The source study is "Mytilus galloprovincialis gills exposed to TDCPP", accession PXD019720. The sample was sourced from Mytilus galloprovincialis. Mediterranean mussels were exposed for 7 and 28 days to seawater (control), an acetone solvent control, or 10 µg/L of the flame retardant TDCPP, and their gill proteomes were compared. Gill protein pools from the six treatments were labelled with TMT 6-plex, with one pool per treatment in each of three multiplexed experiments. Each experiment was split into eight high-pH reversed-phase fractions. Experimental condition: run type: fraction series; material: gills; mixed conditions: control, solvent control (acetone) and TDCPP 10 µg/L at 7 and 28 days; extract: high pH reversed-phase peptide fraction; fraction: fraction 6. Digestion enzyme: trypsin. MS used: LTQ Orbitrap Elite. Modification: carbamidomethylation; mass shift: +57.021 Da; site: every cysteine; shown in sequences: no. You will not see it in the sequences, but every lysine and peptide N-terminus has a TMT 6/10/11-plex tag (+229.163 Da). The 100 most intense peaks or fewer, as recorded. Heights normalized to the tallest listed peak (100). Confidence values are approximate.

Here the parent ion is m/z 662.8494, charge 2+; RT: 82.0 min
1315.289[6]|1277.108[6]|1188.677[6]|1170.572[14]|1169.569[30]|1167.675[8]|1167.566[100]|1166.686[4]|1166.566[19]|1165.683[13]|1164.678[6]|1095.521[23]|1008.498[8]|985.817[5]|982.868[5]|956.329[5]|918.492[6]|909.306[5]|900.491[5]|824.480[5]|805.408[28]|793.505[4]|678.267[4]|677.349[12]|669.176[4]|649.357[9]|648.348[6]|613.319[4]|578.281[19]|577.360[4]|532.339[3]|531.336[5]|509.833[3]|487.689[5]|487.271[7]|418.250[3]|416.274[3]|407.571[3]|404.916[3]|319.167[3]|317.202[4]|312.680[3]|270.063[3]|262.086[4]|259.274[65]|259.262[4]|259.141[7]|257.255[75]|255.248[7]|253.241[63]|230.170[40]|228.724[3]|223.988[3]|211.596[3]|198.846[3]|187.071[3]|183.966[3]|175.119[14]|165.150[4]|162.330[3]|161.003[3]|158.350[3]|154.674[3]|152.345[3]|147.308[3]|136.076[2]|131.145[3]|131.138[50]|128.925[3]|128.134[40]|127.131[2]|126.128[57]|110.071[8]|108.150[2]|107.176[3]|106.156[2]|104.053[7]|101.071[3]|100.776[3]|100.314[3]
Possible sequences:
- STCVQLMTR	99%
PTMs: only the fixed ones | Molecular formula: C51[13C]4H98N15[15N]O17S2 | Error: +0.0 ppm | Share of listed intensity explained: 34% | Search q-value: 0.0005 | Measured neutral mass: 1323.684 Da | Stretches of unproven order: M7-T8
Ion assignments: 126.128 reporter, 131.138 reporter, 128.134 reporter, 230.170 whole tag, 805.408 b_5, 578.281 b_3, 175.119 y_1, 677.349 b_4, 649.357 a_4, 1008.498 y_8, 104.053 imm M, 259.141 y_2-NH3, 918.492 b_6, 648.348 y_5, 317.202 b_1, 418.250 b_2, 101.071 imm Q, 131.145 reporter, 127.131 reporter